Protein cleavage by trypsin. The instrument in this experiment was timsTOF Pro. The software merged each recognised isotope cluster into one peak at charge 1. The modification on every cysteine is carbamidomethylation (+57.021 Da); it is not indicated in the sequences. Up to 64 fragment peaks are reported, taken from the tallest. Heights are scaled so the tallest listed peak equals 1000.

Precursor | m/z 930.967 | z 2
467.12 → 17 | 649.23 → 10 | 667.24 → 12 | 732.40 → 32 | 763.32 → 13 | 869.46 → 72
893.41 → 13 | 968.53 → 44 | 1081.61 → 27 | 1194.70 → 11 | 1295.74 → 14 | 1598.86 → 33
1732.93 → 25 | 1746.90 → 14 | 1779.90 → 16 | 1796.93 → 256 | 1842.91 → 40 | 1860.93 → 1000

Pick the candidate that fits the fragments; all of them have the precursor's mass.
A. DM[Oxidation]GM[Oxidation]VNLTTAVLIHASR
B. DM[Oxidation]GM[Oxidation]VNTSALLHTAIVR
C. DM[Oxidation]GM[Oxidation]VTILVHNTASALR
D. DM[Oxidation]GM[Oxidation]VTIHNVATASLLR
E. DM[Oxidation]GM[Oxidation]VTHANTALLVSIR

Answer: C

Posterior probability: 0.99
Assigned peaks:
1860.93 precursor
869.46 y8
968.53 y9
1598.86 y15
732.40 y7
1081.61 y10
467.12 b4
1295.74 y12
893.41 b8
667.24 b6
1194.70 y11
649.23 b6-18